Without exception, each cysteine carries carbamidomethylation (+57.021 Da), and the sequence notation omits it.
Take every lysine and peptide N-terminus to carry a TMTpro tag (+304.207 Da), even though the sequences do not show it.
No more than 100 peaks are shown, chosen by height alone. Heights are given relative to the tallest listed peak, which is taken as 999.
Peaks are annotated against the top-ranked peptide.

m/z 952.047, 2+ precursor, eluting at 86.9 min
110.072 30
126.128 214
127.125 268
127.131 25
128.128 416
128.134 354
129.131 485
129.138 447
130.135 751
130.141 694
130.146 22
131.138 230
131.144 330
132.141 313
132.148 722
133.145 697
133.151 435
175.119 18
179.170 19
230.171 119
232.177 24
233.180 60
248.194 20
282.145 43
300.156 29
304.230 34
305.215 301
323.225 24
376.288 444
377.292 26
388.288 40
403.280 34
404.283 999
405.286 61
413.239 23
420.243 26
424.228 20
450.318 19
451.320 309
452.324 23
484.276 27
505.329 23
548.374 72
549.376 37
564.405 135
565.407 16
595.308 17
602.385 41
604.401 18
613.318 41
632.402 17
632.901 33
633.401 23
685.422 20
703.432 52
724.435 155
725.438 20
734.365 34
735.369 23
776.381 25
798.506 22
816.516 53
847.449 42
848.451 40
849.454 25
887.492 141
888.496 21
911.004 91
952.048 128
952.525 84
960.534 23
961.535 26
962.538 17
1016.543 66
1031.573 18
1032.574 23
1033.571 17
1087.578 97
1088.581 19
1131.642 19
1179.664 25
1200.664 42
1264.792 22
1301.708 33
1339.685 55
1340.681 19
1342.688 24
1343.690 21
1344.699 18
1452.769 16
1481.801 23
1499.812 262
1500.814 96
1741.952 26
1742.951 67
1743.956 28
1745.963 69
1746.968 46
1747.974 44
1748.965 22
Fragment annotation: 451.320 y1+, 564.405 y2+, 724.435 y3+, 887.492 y4+, 1016.543 y5+, 1087.578 y6+, 1200.664 y7+, 1301.708 y8+, 1499.812 y10+, 404.283 b1+, 602.385 b3+, 703.432 b4+, 816.516 b5+, 1179.664 b8+, 1339.685 b9+, 1452.769 b10+, 1481.801 y10-H2O+, 685.422 b4-H2O+, 798.506 b5-H2O+, 376.288 a1+, 952.048 parent++, 282.145 internal-PTT-H2O, 300.156 internal-PTT, 413.239 internal-PTTL, 484.276 internal-PTTLA, 613.318 internal-PTTLAE, 305.215 whole tag, 126.128 reporter, 127.125 reporter, 127.131 reporter, 128.128 reporter, 128.134 reporter, 129.131 reporter, 129.138 reporter, 130.135 reporter, 130.141 reporter, 130.146 reporter, 131.138 reporter, 131.144 reporter, 132.141 reporter, 132.148 reporter, 133.145 reporter, 133.151 reporter, 377.292 a1+ isotope, 405.286 b1+ isotope, 452.324 y1+ isotope, 565.407 y2+ isotope, 725.438 y3+ isotope, 888.496 y4+ isotope, 1088.581 y6+ isotope, 1340.681 b9+ isotope, 1500.814 y10+ isotope
Candidates, best first: {"VPTTLAEYCIK": 0.99}
Modified residues: only the fixed ones
Elemental formula: C74[13C]14H145N15[15N]4O24S
Calculated mass: 1902.0782 Da
Matched intensity: 86%
Cleavages seen: 9 of 10
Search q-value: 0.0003
Protein match: Ubiquitin-conjugating enzyme E2 R2 (UBE2R2, Q712K3)
Protein positions: 183-193
Neutral mass: 1902.079 Da

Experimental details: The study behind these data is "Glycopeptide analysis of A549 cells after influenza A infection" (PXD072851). Sample conditions: organism: Homo sapiens; influenza A virus; strain: A549; material: cells; fraction: F13. Peptides were produced with trypsin as the protease. Fragmentation used: HCD.